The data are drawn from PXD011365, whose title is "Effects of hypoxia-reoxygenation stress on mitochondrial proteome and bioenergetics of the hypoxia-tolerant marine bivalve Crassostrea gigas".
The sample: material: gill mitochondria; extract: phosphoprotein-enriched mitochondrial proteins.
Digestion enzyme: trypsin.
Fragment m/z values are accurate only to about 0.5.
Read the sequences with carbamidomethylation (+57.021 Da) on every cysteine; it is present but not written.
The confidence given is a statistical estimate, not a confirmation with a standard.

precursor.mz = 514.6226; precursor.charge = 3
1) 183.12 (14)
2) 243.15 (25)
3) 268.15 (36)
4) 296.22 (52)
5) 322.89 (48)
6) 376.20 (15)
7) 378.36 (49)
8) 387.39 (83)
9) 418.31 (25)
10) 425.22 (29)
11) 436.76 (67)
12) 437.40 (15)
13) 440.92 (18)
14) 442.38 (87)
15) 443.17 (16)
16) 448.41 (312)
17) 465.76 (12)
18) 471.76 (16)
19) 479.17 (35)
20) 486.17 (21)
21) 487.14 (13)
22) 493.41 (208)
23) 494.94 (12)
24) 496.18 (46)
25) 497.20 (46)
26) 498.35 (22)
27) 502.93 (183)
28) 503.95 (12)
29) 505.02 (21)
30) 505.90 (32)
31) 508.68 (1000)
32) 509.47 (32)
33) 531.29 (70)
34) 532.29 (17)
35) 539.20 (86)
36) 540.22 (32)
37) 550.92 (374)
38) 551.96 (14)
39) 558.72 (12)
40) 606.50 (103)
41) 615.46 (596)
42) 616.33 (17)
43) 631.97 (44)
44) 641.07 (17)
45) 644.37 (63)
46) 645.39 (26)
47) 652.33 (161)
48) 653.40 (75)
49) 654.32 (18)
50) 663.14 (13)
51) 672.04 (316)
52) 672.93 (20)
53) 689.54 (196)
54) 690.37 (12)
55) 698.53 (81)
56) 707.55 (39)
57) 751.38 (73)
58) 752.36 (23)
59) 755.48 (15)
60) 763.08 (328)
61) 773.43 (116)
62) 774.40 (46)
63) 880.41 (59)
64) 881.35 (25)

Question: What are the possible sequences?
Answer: QALEDLVEILRDK, almost certain, 99%

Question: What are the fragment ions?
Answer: 296.22 is b3-NH3; 387.39 is y6++; 418.31 is y3; 425.22 is b4-NH3; 436.76 is y7++; 442.38 is b4 or y11-H2O+++; 448.41 is y11+++; 493.41 is y8++; 508.68 is prec-H2O+++; 531.29 is y4; 532.29 is y4 M+1; 539.20 is b5-H2O; 550.92 is y9++; 606.50 is y10-H2O++; 615.46 is y10++; 644.37 is y5; 645.39 is y5 M+1; 652.33 is b6-H2O; 653.40 is b6-H2O M+1; 672.04 is y11++; 689.54 is b12-H2O++; 698.53 is b12++ or y12-H2O++; 707.55 is y12++; 751.38 is b7-H2O; 752.36 is b7-H2O M+1; 773.43 is y6; 774.40 is y6 M+1; 880.41 is b8-H2O; 881.35 is b8-H2O M+1

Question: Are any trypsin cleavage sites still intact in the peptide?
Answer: 1 found, after R11.

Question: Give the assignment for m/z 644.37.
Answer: m/z 644.37, ion y5, the last 5 residues (ILRDK), charge 1+.

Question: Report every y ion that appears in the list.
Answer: y3, y4, y5, y6, y7, y8, y9, y10, y11 and y12.

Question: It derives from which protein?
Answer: T-complex protein 1 subunit gamma (CGI_10004346, K1R466), residues 129 to 141 (shared; other genes: 1).